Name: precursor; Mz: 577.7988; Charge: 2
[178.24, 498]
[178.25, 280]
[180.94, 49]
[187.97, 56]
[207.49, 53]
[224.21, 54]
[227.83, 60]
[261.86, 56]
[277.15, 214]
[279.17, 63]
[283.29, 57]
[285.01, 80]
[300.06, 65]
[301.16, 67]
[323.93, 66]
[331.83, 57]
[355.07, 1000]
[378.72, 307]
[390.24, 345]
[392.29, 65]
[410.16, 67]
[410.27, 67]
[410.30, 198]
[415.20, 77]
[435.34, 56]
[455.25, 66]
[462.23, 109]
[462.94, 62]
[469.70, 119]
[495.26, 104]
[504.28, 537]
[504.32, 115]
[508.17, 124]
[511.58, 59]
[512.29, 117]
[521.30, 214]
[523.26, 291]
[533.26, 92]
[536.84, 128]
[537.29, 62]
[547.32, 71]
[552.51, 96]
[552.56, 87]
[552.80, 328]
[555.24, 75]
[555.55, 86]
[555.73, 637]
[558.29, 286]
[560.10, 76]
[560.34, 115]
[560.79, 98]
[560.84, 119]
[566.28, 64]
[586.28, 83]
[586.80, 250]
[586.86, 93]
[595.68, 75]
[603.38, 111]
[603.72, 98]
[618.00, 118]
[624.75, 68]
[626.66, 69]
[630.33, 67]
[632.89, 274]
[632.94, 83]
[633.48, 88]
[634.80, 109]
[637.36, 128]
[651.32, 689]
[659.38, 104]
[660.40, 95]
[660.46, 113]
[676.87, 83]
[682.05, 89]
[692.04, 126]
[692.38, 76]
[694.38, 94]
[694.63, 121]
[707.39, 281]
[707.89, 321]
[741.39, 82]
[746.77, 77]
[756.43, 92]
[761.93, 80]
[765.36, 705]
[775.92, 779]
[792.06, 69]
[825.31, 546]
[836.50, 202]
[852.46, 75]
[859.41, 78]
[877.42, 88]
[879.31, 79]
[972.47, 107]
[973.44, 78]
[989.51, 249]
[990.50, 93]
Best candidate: IYLNAGPM(ox)LF, 0.99
Elemental formula: C55H83N11O14S
Precursor error: -1.0 ppm
Explained intensity: 23%
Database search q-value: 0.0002
Organism: Homo sapiens
Measured neutral mass: 1153.583 Da
Order not shown by the fragments: I1-Y2, A5-G6, P7-M8
Identified fragments:
- b2, 277.15
- y2, 279.17
- b3, 390.24
- int. GPM(ox)L, 415.20
- int. YLNA, 462.23
- b4, 504.28
- y4, 523.26
- b5-NH3, 558.29
- y6, 651.32
- y7, 765.36
- b8-NH3, 859.41
- b9, 989.51

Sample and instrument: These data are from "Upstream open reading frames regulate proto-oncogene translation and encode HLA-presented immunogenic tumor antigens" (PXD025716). The sample material stems from Homo sapiens. Experimental condition: material: CD34-enriched hematopoietic progenitor cells from mobilized blood; clinical group: benign (no hematological malignancy); extract: HLA class I peptides (W6/32 immunoaffinity); method: nano-LC-MS/MS, Orbitrap Fusion Lumos, CID, positive. The peptides were measured without protease digestion. MS2 fragmentation method: CID.